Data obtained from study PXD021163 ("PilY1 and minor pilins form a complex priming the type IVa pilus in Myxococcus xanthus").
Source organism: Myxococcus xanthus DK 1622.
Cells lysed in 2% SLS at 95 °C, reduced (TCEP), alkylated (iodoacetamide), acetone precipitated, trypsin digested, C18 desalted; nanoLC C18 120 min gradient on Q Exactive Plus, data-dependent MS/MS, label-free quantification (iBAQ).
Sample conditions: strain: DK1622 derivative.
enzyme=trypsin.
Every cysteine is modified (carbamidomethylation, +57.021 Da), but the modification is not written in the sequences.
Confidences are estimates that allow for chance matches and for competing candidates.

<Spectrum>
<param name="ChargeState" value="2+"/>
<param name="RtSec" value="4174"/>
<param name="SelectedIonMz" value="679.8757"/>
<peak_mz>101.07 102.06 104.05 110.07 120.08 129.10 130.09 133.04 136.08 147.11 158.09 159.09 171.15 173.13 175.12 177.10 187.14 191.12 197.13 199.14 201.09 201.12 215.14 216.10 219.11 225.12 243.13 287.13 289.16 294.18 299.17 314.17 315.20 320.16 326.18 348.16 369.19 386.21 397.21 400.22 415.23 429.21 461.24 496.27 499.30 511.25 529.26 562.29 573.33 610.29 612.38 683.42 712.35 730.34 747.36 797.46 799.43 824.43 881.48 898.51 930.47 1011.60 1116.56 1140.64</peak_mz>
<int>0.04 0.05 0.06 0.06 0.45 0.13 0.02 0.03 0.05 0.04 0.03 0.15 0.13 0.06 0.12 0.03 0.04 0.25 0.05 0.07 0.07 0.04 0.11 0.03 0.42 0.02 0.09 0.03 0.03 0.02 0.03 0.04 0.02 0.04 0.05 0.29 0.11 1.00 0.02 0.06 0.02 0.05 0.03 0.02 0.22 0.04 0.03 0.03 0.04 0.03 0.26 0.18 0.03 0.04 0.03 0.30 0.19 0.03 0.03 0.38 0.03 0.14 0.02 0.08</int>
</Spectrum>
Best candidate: FAELTNALIPGGR
Est. probability: 0.99
Also possible: none
Mods: none | Elemental formula: C61H99N17O18 | Explained intensity: 77% | Cleavages seen: 10 of 12 | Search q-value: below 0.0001 | Protein match: Uncharacterized protein (MXAN_4293, Q1D4F5) | Position in protein: 24-36 | Taxon: Myxococcus xanthus | Order not fixed by the main ion series: F1-A2
Peak assignments: 102.06 -> Imm-E | 120.08 -> Imm-F | 158.09 -> y(1)-NH3+ | 175.12 -> y(1)+ | 187.14 -> int(LT-CO) | 191.12 -> a(2)+ | 197.13 -> int(LT-H2O) | 201.09 -> int(AE) | 215.14 -> int(LT) | 216.10 -> int(TN) | 219.11 -> b(2)+ | 225.12 -> int(EL-H2O) | 243.13 -> int(EL) | 287.13 -> int(TNA) | 289.16 -> y(3)+ | 299.17 -> int(NAL) | 314.17 -> int(AEL) | 320.16 -> a(3)+ | 348.16 -> b(3)+ | 369.19 -> y(4)-NH3+ | 386.21 -> y(4)+ | 400.22 -> int(LTNA) | 461.24 -> b(4)+ | 499.30 -> y(5)+ | 562.29 -> b(5)+ | 612.38 -> y(6)+ | 683.42 -> y(7)+ | 730.34 -> b(7)-NH3+ | 747.36 -> b(7)+ | 797.46 -> y(8)+ | 881.48 -> y(9)-NH3+ | 898.51 -> y(9)+ | 1011.60 -> y(10)+ | 1140.64 -> y(11)+